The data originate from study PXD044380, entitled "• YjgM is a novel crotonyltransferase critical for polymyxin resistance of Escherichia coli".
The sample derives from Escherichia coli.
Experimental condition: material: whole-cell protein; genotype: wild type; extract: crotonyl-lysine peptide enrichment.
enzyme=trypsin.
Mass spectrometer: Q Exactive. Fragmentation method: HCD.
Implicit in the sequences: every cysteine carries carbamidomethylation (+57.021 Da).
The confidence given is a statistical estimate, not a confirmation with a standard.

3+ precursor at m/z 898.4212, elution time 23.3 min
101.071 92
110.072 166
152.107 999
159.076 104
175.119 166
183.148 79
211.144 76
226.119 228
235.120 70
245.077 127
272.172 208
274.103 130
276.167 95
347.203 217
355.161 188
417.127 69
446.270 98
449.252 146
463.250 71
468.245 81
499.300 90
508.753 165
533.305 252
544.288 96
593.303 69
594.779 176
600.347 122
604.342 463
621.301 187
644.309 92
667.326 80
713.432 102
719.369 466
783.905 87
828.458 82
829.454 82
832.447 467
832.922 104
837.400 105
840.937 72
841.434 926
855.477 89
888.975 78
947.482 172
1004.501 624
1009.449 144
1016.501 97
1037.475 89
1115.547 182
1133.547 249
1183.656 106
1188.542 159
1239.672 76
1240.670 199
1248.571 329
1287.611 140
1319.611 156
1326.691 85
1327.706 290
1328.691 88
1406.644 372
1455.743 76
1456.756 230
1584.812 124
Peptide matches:
1. GDPTLHPGGCK[Crotonyl]VSADEGDLDASVATR [99%]
Chemical formula: C111H177N33O43S | Precursor mass error: +0.7 ppm | Share of listed intensity explained: 49% | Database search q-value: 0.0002 | Source protein: Flagellar assembly protein FliH (fliH, P31068) | Species: Escherichia coli | Precursor neutral mass: 2692.242 Da | Residues whose order the peaks leave open: G1-H6, P7-K11
What each peak is:
110.07	imm(H)
159.08	int(SA)
175.12	y1
235.12	int(HP)
245.08	int(DE)
274.10	int(SAD)
276.17	y2
347.20	y3
417.13	int(DEGD)
446.27	y4
449.25	int(PTLH)
533.31	y5
593.30	a6
594.78	b11^2+
604.34	y6
621.30	b6
644.31	b12^2+
667.33	int(PGGCK[Crotonyl]V)
719.37	y7
832.45	y8
947.48	y9
1004.50	y10
1133.55	y11
1188.54	b11
1248.57	y12
1287.61	b12
1319.61	y13
1406.64	y14